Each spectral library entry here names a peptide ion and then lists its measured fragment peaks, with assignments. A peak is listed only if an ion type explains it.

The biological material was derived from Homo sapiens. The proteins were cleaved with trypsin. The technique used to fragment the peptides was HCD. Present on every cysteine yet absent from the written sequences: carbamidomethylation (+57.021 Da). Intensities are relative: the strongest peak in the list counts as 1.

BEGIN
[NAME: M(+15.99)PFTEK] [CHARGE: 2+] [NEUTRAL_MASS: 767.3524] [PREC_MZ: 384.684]
Mass|Abundance|Annotation
120.081|0.06|F immonium
129.103|0.36|y1-H2O
130.087|0.28|y1-NH3
147.113|0.42|y1
181.097|0.12|b2-CH4SO
245.096|0.04|b2
258.145|0.07|y2-H2O
276.155|0.13|y2
311.167|0.14|y5++
328.167|0.07|b3-CH4SO
352.685|1.00|prec-CH4SO++
376.172|0.03|prec-NH3++
377.204|0.58|y3
429.212|0.04|b4-CH4SO
475.217|0.04|int. PFTE
524.270|0.28|y4
558.257|0.28|b5-CH4SO
621.326|0.39|y5
END
Reliability: 99%

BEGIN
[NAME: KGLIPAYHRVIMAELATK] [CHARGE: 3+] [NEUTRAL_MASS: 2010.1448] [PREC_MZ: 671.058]
Mass|Abundance|Annotation
110.072|0.04|H immonium
129.102|0.69|y1-H2O
130.086|0.19|y1-NH3
136.076|0.05|Y immonium
141.102|0.08|b3-H2O++
143.118|0.11|int. GL-CO
147.113|0.20|y1
168.113|0.05|b2-H2O
169.098|0.16|b2-NH3
171.113|0.10|int. GL
230.150|0.09|y2-H2O
248.161|0.35|y2
271.212|0.04|a3
281.197|0.17|b3-H2O
282.180|0.27|b3-NH3
299.208|0.19|b3
319.197|0.20|y3
384.297|0.30|a4
394.280|0.05|b4-H2O
412.292|0.35|b4
432.281|0.19|y4
561.328|0.04|y5
665.382|0.04|prec-NH3+++
790.439|0.17|b14++
791.439|0.19|y14-H2O++
800.437|1.00|y14++
856.979|0.12|y15++
882.503|0.04|b16++
913.522|0.05|y16++
942.025|0.23|y17++
END
Reliability: 99%

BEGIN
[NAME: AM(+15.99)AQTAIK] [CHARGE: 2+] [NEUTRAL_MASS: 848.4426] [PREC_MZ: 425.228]
Mass|Abundance|Annotation
101.071|0.07|Q immonium
129.102|0.30|y1-H2O
130.087|0.28|y1-NH3
147.113|0.39|y1
155.082|0.30|b2-CH4SO
219.079|0.32|b2
226.119|0.03|b3-CH4SO
260.197|0.12|y2
301.152|0.05|int. AQT
331.234|0.04|y3
354.177|0.12|b4-CH4SO
357.711|0.25|y7-CH4SO++
372.188|0.10|int. AQTA
389.711|0.04|y7++
393.228|0.52|prec-CH4SO++
432.282|0.18|y4
501.211|0.04|b5-H2O
526.261|0.05|b6-CH4SO
543.316|0.04|y5-NH3
560.340|0.10|y5
631.378|1.00|y6
714.409|0.03|y7-CH4SO
778.408|0.06|y7
END
Reliability: 99%

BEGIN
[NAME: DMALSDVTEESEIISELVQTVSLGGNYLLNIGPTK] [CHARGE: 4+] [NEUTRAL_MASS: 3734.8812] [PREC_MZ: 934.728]
Mass|Abundance|Annotation
318.111|0.86|b3
330.164|0.20|int. VTE
341.217|0.13|int. LVQ
345.212|0.25|y3
402.233|0.75|y4
431.195|0.26|b4
515.321|0.20|y5
629.359|0.48|y6
732.319|0.29|b7
742.447|0.52|y7
833.366|0.14|b8
855.530|0.38|y8
962.418|0.12|b9
1018.602|0.19|y9
1091.458|0.14|b10
1189.659|0.30|y11
1229.648|0.13|y12-NH3
1246.673|1.00|y12
1289.508|0.20|b12-H2O
1307.526|0.13|b12
1359.761|0.20|y13
1420.626|0.17|b13
1446.791|0.58|y14
1545.851|0.11|y15
1646.906|0.10|y16
1647.907|0.12|y16 isotope
END
Reliability: 99%